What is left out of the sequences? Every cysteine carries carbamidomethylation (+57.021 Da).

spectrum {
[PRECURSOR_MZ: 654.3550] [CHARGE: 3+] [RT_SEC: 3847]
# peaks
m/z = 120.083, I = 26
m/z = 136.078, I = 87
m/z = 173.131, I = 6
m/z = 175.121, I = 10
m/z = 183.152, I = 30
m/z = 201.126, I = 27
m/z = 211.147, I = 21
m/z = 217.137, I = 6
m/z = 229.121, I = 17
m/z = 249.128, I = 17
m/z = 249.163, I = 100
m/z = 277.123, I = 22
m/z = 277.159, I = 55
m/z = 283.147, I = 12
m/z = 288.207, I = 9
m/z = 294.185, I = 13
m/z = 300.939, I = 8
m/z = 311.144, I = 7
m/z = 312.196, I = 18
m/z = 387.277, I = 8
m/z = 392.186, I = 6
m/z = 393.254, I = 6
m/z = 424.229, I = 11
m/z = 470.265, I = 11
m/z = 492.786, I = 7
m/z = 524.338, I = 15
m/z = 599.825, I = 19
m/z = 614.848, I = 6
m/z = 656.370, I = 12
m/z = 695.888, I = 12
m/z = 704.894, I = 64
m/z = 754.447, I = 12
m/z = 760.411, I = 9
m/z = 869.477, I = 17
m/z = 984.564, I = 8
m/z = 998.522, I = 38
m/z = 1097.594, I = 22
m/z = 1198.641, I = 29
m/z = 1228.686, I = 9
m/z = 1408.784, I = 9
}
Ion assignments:
120.083,Imm-F
136.078,Imm-Y
173.131,TV-CO internal
175.121,y1
183.152,PL-CO internal
201.126,TV internal
211.147,PL internal
229.121,VE internal
249.128,FE-CO internal
249.163,a2
277.123,FE internal
277.159,b2
283.147,YF-CO internal
288.207,y2
294.185,PLT-H2O internal
311.144,YF internal
312.196,PLT internal
387.277,y3
424.229,b3
524.338,y4
599.825,y10(2+)
656.370,y11(2+)
695.888,y12-H2O(2+)
704.894,y12(2+)
754.447,y6
760.411,y13-H2O(2+)
869.477,y7
998.522,y8
1097.594,y9
1198.641,y10
1408.784,y12
Assignment: LYFEPLTVEDVMHVIR
Confidence: 0.99
Could also be: none close
Formula: C91H141N21O25S | Monoisotopic mass: 1960.0128 Da | Precursor mass error: +15.5 ppm | Matched intensity: 92% | Protein match: Carbamoyl phosphate synthase large chain (carB, A0A7Z8G4P0) | Protein positions: 608-623 | Observed mass: 1960.043 Da | Residues the ladder does not order: L1-Y2, V11-M12

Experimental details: Recorded for this sample: material: bacterial cells; medium: meat simulation medium; time: exponential growth phase. Proteolytic enzyme: trypsin. Note that the data were acquired on Q Exactive HF-X with HCD fragmentation.